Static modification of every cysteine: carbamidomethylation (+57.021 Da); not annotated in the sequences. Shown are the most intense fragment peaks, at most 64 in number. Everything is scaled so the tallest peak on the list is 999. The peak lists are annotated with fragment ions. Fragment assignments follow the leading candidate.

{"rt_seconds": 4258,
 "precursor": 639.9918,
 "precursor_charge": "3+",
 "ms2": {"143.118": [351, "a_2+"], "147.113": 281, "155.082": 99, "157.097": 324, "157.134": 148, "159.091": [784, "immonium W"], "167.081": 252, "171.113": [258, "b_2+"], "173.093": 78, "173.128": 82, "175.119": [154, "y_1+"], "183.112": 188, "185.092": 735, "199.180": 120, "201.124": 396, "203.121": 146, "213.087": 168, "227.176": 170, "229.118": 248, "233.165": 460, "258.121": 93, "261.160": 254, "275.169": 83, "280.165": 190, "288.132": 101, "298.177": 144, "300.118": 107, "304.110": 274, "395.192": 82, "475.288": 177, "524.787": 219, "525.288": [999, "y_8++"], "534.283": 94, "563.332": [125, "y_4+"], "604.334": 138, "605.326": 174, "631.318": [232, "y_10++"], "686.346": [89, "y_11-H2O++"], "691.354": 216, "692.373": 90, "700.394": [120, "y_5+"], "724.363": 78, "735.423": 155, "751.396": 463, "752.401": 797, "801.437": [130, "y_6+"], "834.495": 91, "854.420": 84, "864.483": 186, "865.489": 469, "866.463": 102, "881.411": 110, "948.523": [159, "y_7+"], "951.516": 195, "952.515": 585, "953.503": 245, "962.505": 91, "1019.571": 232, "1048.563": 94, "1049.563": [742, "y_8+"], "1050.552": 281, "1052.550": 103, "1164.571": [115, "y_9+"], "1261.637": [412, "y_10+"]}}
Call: VAWTAQPDTFTHFQLR (secure)
Modified residues: none
Formula: C89H128N24O24
Monoisotopic mass: 1916.9533 Da
Precursor mass error: +0.1 ppm
Share of listed intensity explained: 30%
Backbone bonds with an ion: 9 of 15
Precursor neutral mass: 1916.954 Da
Order not fixed by the main ion series: V1-A2, W3-Q6, F13-L15

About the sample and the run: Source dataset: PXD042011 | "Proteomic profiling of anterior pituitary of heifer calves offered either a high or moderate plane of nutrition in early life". In terms of species, the sample is from Bos taurus. Conditions of this sample: material: anterior pituitary; time: 21 weeks of age. Protease used: trypsin. Instrument: Q Exactive HF; fragmentation: HCD.